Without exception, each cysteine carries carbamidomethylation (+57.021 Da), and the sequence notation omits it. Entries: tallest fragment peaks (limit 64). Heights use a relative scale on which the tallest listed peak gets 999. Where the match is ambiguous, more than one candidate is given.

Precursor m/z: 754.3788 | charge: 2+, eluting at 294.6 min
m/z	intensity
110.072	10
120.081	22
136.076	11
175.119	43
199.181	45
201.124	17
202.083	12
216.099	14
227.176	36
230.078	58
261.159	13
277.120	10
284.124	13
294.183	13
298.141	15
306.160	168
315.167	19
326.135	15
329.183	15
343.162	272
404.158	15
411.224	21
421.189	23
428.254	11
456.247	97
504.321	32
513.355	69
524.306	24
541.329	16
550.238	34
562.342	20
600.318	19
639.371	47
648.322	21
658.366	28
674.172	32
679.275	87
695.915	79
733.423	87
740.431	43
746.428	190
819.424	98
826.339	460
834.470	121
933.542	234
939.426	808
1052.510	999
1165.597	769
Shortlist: {"NDLLLLFEEDMR": "99%"}
Elemental formula: C66H106N16O22S; Theoretical neutral mass: 1506.7388 Da; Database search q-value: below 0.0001; Organism: Toxoplasma gondii; Precursor neutral mass: 1506.743 Da; Stretches of unproven order: N1-D2
Interpreted peaks: 1052.510 y8; 939.426 y7; 1165.597 y9; 826.339 y6; 343.162 b3; 306.160 y2; 456.247 b4; 679.275 y5; 230.078 b2; 199.181 internal-LL-CO; 175.119 y1; 227.176 internal-LL; 421.189 y3; 120.081 imm(F); 315.167 a3; 326.135 b3-NH3; 404.158 y3-NH3; 261.159 internal-LF; 202.083 a2; 428.254 a4; 277.120 internal-FE

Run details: The study's record names Homo sapiens and Toxoplasma gondii RH. Sample details: strain: RH AP2XII-1 mAID / AP2XI-2 mAID; material: infected human foreskin fibroblast cells; genotype: AP2XII-1 and AP2XI-2 conditional double knockdown (auxin-inducible degron); treatment: indole-3-acetic acid (AP2 depletion); time: 48 h; medium: DMEM with 10% fetal bovine serum. Enzymatic digestion was performed using trypsin. The instrument was Q Exactive HF.